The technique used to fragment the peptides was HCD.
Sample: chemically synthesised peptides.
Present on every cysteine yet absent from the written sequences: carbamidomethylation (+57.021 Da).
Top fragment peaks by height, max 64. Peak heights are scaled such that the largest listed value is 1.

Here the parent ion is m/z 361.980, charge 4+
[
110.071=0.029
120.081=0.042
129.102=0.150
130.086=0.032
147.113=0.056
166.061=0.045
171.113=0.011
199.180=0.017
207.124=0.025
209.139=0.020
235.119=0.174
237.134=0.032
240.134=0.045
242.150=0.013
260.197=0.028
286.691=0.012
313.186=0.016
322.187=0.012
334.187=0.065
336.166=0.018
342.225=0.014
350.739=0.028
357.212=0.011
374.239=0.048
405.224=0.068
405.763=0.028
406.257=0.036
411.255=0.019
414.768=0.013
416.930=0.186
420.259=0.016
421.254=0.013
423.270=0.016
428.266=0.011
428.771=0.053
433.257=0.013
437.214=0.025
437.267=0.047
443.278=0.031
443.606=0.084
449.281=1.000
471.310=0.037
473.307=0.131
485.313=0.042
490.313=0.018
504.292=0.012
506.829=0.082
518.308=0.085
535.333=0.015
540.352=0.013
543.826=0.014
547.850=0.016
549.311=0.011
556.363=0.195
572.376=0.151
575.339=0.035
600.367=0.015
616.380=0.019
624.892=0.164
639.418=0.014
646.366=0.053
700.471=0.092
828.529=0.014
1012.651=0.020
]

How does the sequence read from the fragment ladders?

Converting the precursor at m/z 361.980 (4+) to neutral mass gives 1443.891 Da.

Stepping through the y ions from the C-terminus, beginning from water plus a proton (19.018):
y1 147.113: +128.095 = K
y2 260.197: +113.084 = L/I
y3 374.239: +114.042 = N
y4 473.307: +99.068 = V
y5 572.376: +99.069 = V
y6 700.471: +128.095 = K
y7 828.529: +128.058 = Q
y9 1012.651: +184.122 = perhaps A + L/I (order unknown)
Gap from the last y ion to MH+: 432.25 = residues left unassigned

b-ion ladder, read starting at the N-terminus, from a single proton (1.007):
b? 334.187: +333.180 = residues left unassigned
b? 433.257: +99.070 = V
b? 504.292: +71.035 = A

b 504.292 plus y 828.529 differs from the neutral mass plus two protons by 113.08 = L/I

Putting the steps together: (333.180 Da)VALQKVVNLK. This is not a full sequence. L = Leu or Ile.

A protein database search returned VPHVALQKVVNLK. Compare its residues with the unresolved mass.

333.180 = VPH (calculated 333.180)
Calculated mass 1443.893 Da; observed 1443.891 Da.

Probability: 99%
Ion assignments:
147.113 y1
260.197 y2
374.239 y3
473.307 y4
572.376 y5
286.691 y5++
700.471 y6
350.739 y6++
828.529 y7
414.768 y7++
471.310 y8++
1012.651 y9
506.829 y9++
556.363 y10++
624.892 y11++
416.930 y11+++
449.281 y12+++
334.187 b3
433.257 b4
504.292 b5
437.267 b8++
129.102 y1-H2O
130.086 y1-NH3
357.212 y3-NH3
342.225 y6-NH3++
406.257 y7-NH3++
547.850 y10-NH3++
616.380 y11-NH3++
428.266 b8-H2O++
171.113 internal VA
207.124 internal PH-CO
209.139 internal HV-CO
235.119 internal PH
237.134 internal HV
242.150 internal LQ
313.186 internal ALQ
405.224 internal PHVA
421.254 internal HVAL
518.308 internal PHVAL
646.366 internal PHVALQ
110.071 Imm-H